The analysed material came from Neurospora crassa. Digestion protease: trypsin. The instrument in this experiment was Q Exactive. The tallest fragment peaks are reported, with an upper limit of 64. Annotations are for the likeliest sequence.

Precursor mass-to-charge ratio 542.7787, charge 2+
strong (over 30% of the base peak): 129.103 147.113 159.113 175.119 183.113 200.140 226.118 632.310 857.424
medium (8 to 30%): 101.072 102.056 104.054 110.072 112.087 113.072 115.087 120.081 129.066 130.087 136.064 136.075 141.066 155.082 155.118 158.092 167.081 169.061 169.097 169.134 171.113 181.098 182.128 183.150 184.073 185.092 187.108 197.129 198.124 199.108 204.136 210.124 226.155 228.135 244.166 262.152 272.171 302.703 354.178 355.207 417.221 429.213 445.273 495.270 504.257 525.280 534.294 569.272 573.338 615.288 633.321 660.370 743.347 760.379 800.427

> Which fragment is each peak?
175.119 -> y1, 417.221 -> y4, 504.257 -> y5, 632.310 -> y6, 760.379 -> y7, 857.424 -> y8, 429.213 -> y8^2, 228.135 -> b2, 158.092 -> y1-NH3, 615.288 -> y6-NH3, 743.347 -> y7-NH3, 210.124 -> b2-H2O, 101.072 -> a1, 200.140 -> a2, 354.178 -> int. PQQ, 112.087 -> imm R-NH3

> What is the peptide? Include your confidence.
QVPQQSGGQR (confident, 99%)

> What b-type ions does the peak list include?
b2.